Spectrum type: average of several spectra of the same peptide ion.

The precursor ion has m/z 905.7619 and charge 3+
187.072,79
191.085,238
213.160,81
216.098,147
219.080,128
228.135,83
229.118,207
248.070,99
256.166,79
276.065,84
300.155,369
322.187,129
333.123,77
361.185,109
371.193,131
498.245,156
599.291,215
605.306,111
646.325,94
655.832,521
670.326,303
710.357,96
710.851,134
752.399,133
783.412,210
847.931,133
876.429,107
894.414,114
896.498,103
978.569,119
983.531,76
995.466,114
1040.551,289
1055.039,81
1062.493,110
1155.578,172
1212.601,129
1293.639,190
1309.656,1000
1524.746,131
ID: SMN(deam)C(cam)LTEALGLSQPGN(deam)GSLLATHADR
Reliability: very high
Modified residues: deamidation on N3, carbamidomethylation on C4 and deamidation on N16
Monoisotopic mass: 2714.2640 Da
Matched intensity: 63%
Bond coverage: 15 of 25
Protein: Dihydroxy-acid dehydratase (ilvD, P05791)
Stretches of unproven order: S1-M2, N3-L5, T6-L9, G10-L11, S12-Q13, A24-R26
Peak assignments: int AD at 187.072, a2 at 191.085, int SQ at 216.098, b2 at 219.080, int N(deam)C(cam)-CO at 248.070, int N(deam)C(cam) at 276.065, y3 at 361.185, int EALG at 371.193, y4 at 498.245, y5 at 599.291, y13-H2O 2+ at 646.325, y6 at 670.326, y14-H2O 2+ at 710.357, y14-NH3 2+ at 710.851, y7 at 783.412, y17 2+ at 847.931, y8 at 896.498, y9 at 983.531, y10 at 1040.551, y21 2+ at 1055.039, y11 at 1155.578, y12 at 1212.601, y13 at 1309.656, y15 at 1524.746

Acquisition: The sample originates from Escherichia coli. For these spectra the fragmentation method was HCD.